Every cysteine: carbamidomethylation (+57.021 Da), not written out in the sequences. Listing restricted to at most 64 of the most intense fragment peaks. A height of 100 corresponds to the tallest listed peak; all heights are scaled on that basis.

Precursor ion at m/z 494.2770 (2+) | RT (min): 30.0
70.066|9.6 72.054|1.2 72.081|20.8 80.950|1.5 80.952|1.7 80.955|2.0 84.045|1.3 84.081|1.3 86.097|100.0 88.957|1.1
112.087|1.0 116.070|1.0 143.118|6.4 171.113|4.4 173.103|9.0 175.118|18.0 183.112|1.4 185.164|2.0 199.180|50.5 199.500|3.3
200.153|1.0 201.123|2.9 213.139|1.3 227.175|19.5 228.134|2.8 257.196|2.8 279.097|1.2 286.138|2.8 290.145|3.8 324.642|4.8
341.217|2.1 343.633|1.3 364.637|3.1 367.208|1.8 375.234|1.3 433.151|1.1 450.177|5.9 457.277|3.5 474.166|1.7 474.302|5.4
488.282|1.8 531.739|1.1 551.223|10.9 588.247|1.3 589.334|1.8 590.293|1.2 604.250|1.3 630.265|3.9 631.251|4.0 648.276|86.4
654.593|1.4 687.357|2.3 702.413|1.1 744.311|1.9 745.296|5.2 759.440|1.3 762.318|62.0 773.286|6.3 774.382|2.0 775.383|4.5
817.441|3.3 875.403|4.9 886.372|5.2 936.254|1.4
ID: VADLTGNVAK
Estimated probability: 90%
Other possibilities: none close
Matched intensity: 28%
Protein match: Staphylococcal nuclease domain-containing protein (A0A5K4F452)
Protein positions: 517-526
Order not shown by the fragments: V1-A2, G6-K10
Annotated peaks: 72.081 -> imm V, 84.081 -> imm K-17, 86.097 -> imm L/I, 143.118 -> a2, 171.113 -> b2, 201.123 -> y2-17, 286.138 -> b3, 488.282 -> y5, 589.334 -> y6, 702.413 -> y7, 817.441 -> y8
Likely co-fragmented peptide: LLNPTCDR (2+), giving 175.118 -> y1, 227.175 -> b2, 290.145 -> y2, 341.217 -> b3, 450.177 -> y3, 551.223 -> y4, 648.276 -> y5, 762.318 -> y6, 875.403 -> y7

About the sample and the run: Source species: Schistosoma mansoni. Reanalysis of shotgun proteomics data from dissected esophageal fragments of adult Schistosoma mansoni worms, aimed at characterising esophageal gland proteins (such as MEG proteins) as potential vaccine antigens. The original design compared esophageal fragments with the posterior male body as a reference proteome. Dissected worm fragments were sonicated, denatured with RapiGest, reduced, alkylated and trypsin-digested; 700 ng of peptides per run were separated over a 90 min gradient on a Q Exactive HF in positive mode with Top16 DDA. Sample conditions: material: esophageal fragment of adult worm; time: adult, 45 days after mouse infection. Peptides were generated by digestion with trypsin. Instrument of acquisition: Q Exactive HF.